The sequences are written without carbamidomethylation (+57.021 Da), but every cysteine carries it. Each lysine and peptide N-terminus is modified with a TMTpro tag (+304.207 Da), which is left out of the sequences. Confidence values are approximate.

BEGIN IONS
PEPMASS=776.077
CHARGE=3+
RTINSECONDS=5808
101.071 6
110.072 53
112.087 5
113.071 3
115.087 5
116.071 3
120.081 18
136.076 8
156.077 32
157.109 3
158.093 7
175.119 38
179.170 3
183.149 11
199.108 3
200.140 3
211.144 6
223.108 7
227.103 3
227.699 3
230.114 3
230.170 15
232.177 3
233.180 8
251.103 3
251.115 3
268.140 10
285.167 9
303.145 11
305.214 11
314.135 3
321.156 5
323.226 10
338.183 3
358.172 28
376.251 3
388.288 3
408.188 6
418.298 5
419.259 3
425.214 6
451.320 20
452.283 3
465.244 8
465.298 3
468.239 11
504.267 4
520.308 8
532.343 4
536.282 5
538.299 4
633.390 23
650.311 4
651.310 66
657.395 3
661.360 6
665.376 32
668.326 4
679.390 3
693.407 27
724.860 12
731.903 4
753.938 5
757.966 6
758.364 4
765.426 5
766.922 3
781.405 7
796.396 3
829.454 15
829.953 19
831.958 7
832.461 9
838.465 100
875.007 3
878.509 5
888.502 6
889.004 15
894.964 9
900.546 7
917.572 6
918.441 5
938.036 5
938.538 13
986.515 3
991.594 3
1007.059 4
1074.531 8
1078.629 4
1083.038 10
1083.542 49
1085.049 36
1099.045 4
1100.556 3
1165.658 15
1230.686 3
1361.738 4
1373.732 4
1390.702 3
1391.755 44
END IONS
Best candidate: CADQRPESSLLNLISYR
Probability correct: 0.99
Mods: only the fixed ones
Theoretical neutral mass: 2325.2072 Da
Intensity explained: 41%
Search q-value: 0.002
Protein match: Tuberin (TSC2, P49815)
Species: Homo sapiens
Precursor neutral mass: 2325.209 Da
Peaks accounted for: 101.071 [imm. Q] | 112.087 [imm. R-NH3] | 136.076 [imm. Y] | 157.109 [y1-H2O] | 158.093 [y1-NH3] | 175.119 [y1] | 305.214 [cleaved tag] | 314.135 [int. PES] | 321.156 [y2-NH3] | 338.183 [y2] | 408.188 [y3-NH3] | 425.214 [y3] | 465.244 [b1] | 468.239 [b5^2+] | 536.282 [b2] | 538.299 [y4] | 651.310 [b3] | 724.860 [b10^2+] | 765.426 [y6] | 781.405 [b11^2+] | 829.454 [y14-H2O^2+] | 829.953 [y14-NH3^2+] | 838.465 [y14^2+] | 878.509 [y7] | 894.964 [b13^2+] | 918.441 [b5-NH3] | 986.515 [b15-NH3^2+] | 991.594 [y8] | 1078.629 [y9] | 1165.658 [y10] | 1373.732 [y12-H2O] | 1391.755 [y12]

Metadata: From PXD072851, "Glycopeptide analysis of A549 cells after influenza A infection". Host proteins cross-linked to influenza A haemagglutinin were knocked down by siRNA in A549 cells, and the effect on the host proteome and on haemagglutinin glycosylation after infection was measured. Full proteome and glycopeptide-enriched samples were TMT-labelled, pooled and pre-fractionated before LC-MS/MS; these runs are full-proteome fractions of one TMT set. Conditions of this sample: organism: Homo sapiens; influenza A virus; strain: A549; material: cells; fraction: F14. Cleaved with trypsin. Fragmentation was done with HCD.